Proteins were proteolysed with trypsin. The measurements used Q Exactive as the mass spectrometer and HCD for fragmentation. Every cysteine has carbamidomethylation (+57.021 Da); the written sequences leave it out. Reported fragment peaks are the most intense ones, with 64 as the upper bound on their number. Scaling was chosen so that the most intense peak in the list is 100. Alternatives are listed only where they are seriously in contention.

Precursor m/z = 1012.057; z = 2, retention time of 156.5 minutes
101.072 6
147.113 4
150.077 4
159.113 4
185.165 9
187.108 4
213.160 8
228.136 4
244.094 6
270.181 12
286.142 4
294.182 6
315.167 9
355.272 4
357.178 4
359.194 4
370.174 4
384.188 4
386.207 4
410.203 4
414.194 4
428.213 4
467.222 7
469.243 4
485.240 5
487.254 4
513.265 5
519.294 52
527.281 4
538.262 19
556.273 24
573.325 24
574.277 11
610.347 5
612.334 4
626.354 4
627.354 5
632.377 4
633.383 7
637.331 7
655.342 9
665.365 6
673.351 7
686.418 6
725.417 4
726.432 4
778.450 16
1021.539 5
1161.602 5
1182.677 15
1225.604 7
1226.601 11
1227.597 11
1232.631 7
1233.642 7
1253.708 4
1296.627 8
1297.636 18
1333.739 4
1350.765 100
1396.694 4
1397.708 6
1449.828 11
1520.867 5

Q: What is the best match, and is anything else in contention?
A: SVQSTAVPAPASQLLPSLEK (confidence 99%)

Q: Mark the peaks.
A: 147.113 y1; 573.325 y5; 686.418 y6; 1182.677 y11; 1253.708 y12; 627.354 y12(2+); 1350.765 y13; 1449.828 y14; 725.417 y14(2+); 1520.867 y15; 187.108 b2; 315.167 b3; 574.277 b6; 673.351 b7; 1333.739 y13-NH3; 384.188 b4-H2O; 485.240 b5-H2O; 556.273 b6-H2O; 655.342 b7-H2O; 159.113 a2; 228.136 int(VQ); 359.194 int(STAV); 101.072 imm. Q
Another precursor seems to contribute: IVGLDQVAGM(ox)SETALPGAFK, 2+, precursor 1010.52. Ions: 213.160 b2; 270.181 b3; 294.182 y2; 519.294 y5; 626.354 b6; 632.377 y6